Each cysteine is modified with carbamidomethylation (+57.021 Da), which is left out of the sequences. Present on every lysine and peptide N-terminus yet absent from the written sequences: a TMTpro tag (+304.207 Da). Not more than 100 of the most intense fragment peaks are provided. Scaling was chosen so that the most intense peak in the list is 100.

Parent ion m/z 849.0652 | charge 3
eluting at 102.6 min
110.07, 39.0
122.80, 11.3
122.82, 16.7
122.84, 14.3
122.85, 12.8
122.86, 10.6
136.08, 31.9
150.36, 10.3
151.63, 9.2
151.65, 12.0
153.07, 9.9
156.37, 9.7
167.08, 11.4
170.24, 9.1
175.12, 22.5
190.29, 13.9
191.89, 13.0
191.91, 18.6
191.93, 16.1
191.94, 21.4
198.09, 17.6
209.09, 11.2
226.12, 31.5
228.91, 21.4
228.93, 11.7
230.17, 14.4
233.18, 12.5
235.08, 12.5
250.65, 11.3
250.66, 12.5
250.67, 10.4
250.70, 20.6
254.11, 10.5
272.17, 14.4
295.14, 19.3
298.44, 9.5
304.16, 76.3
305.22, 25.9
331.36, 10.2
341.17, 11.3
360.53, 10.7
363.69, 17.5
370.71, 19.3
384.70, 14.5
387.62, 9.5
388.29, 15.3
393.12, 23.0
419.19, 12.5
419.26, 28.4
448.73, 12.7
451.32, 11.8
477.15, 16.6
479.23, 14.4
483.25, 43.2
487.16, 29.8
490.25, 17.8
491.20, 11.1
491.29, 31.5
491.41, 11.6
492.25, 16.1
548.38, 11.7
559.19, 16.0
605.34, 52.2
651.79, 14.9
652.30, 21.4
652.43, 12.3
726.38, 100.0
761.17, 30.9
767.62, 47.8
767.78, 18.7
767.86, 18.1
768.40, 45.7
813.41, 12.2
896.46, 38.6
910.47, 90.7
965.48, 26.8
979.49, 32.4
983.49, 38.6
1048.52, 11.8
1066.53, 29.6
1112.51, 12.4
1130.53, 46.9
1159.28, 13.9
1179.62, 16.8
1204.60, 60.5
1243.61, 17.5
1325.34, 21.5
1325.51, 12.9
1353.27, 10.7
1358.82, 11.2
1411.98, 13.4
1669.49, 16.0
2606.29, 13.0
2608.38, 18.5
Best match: NWYQSM(+15.99)IPQS(+79.97)PSPPLDER
Probability: 99%
Other possibilities: -
Error: +2.2 ppm | Explained intensity: 45% | From protein: Phosphodiesterase (Pde4b, B1AWC9) | Organism: Mus musculus | Observed mass: 2544.174 Da | Order not shown by the fragments: P8-S10, P13-L15
Assignments:
136.08: Imm-Y
175.12: y1
304.16: y2
305.22: intact tag
363.69: y6(2+)
393.12: PQS(+79.97) internal
419.19: y3
419.26: b1
490.25: y9-H3PO4(2+)
605.34: b2
651.79: y11(2+)
652.30: y11(2+)+i
726.38: y6
768.40: b3
813.41: y7
896.46: b4
910.47: y8
965.48: b5-H2O
979.49: y9-H3PO4
983.49: b5
1066.53: b6-CH4SO
1112.51: b6-H2O
1130.53: b6
1204.60: y11-H3PO4
1243.61: b7

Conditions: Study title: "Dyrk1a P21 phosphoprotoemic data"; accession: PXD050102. Sample organism: Mus musculus. Whole brains snap-frozen, trypsin-digested, fractionated by solid-phase extraction; phosphopeptides enriched by site-specific antibody immunoaffinity (protein A beads); LC-MS/MS on Orbitrap Fusion. Sample conditions: material: whole brain; time: postnatal day 21; extract: phosphopeptide immunoaffinity enrichment. enzyme=trypsin. Fragmentation was carried out by HCD, with Orbitrap Fusion as the instrument.